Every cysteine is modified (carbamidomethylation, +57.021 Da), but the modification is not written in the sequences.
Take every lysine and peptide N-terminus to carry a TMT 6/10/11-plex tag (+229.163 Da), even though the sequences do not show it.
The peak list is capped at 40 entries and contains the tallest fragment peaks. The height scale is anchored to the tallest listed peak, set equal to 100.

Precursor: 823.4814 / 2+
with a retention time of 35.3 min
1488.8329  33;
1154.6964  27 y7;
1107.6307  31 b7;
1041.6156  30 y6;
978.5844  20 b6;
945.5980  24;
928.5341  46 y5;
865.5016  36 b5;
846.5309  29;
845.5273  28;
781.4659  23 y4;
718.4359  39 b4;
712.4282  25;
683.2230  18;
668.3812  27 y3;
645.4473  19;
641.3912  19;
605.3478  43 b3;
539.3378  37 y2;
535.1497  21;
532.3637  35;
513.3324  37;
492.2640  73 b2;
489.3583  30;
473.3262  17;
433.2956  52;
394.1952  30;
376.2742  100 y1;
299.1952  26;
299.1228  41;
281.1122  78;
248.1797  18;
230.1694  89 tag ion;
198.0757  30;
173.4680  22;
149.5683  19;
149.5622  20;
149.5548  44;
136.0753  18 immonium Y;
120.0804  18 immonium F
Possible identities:
- FDIIFLEYK, probability 0.99
Modifications: only the fixed ones
Calculated mass: 1644.9533 Da
Bonds covered: 7 of 8
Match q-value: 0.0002
Species: Chaetomium thermophilum

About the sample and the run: Organism(s): Thermochaetoides thermophila. Recorded for this sample: strain: CGMCC 3.17990; material: mycelium; medium: CCM medium; time: 3 days growth; temperature: 30, 50 and 55 °C mixed in one TMT set; fraction: 14. Peptides were produced with trypsin as the protease. Mass spectrometer: Q Exactive Plus. Fragmentation method: HCD.